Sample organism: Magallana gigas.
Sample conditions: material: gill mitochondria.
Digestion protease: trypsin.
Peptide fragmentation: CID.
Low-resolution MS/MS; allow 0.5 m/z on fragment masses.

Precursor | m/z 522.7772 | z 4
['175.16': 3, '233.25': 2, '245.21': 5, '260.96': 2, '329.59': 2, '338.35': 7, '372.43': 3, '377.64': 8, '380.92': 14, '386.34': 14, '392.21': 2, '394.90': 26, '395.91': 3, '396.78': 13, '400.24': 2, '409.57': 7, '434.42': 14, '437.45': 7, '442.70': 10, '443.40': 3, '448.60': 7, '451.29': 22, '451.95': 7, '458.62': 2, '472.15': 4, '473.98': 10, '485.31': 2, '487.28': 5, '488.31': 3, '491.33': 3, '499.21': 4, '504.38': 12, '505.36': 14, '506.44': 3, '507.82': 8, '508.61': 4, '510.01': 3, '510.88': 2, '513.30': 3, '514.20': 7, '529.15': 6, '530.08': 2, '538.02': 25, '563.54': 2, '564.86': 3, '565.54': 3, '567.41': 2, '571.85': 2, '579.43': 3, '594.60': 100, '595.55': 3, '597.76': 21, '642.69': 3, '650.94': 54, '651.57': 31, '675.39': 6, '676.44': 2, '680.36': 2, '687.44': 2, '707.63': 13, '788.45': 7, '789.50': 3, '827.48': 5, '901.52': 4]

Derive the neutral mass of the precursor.
2087.080 Da. Working: subtract the proton mass 1.00728 from the m/z, then multiply by 4.

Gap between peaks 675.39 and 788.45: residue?
Gap of 113.06 observed, consistent with residue mass 113.08 for leucine or isoleucine (L/I).

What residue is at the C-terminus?
It is arginine (R).

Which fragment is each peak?
175.16 y1; 394.90 b6^2+; 396.78 y9^3+; 434.42 y10^3+; 451.29 b7^2+; 473.98 y7^2+; 507.82 b8^2+; 538.02 y8^2+; 571.85 b9^2+; 594.60 y9^2+; 650.94 y10^2+; 675.39 b5; 676.44 b5 13C; 707.63 y11^2+; 788.45 b6; 789.50 b6 13C; 901.52 b7

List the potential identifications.
FRENQLILQEEQEKQR
ID confidence: firm
Runners-up: n/a

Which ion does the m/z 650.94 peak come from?
m/z 650.94 is assigned as y10^2+, that is, the last 10 residues (ILQEEQEKQR), charge 2+.

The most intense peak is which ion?
At m/z 594.60: y9^2+, corresponding to the last 9 residues (LQEEQEKQR), charge 2+.

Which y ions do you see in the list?
y1, y7, y8, y9, y10 and y11.

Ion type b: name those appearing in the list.
b5, b6, b7, b8 and b9.